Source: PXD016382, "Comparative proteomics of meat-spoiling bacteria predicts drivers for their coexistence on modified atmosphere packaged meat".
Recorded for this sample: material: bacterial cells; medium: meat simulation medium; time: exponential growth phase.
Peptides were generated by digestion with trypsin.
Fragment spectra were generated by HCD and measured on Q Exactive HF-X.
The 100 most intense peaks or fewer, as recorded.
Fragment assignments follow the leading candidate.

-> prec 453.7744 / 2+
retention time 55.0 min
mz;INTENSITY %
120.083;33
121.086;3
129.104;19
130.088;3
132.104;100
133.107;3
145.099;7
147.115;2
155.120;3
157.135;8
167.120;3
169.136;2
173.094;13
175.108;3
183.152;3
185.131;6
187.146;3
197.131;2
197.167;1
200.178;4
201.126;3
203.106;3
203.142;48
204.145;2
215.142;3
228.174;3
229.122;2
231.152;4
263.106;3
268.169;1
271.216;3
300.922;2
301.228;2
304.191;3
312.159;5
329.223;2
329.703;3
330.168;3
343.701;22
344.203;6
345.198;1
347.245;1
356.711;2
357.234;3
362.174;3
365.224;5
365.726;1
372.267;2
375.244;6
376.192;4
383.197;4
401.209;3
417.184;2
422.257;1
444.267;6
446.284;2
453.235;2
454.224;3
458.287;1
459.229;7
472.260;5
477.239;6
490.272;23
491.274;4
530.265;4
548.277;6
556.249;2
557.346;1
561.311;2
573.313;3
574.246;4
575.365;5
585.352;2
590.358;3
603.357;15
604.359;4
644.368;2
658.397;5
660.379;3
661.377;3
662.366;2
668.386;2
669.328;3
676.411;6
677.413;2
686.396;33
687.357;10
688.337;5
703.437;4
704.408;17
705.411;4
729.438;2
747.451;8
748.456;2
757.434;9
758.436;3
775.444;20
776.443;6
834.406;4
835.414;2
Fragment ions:
132.104: y1 +L
203.142: y2 +A
304.191: y3 +T
228.174: b2 +KV
375.244: b3 +F
490.272: b4 +D
603.357: b5 +L
704.408: b6 +T
775.444: b7 +A
185.131: y2-H2O
357.234: b3-H2O
472.260: b4-H2O
585.352: b5-H2O
686.396: b6-H2O
343.701: b6-H2O(2+)
757.434: b7-H2O
200.178: a2
347.245: a3
575.365: a5
676.411: a6
747.451: a7
145.099: int. TA-CO
173.094: int. TA
187.146: int. LT-CO
197.131: int. LT-H2O
201.126: int. DL-CO
215.142: int. LT
229.122: int. DL
263.106: int. FD
312.159: int. DLT-H2O
330.168: int. DLT
362.174: int. VFD
376.192: int. FDL
401.209: int. DLTA
477.239: int. FDLT
120.083: imm F
121.086: imm F 13C
133.107: y1 13C
204.145: y2 13C
344.203: b6-H2O(2+) 13C
491.274: b4 13C
604.359: b5 13C
677.413: a6 13C
705.411: b6 13C
748.456: a7 13C
758.436: b7-H2O 13C
776.443: b7 13C
Proposed sequence: KVFDLTAL, probability 0.99
Mods: none
Monoisotopic mass: 905.5222 Da
Precursor mass error: +13.3 ppm
Explained intensity: 72%
Backbone bonds with an ion: 6 of 7
Neutral mass: 905.534 Da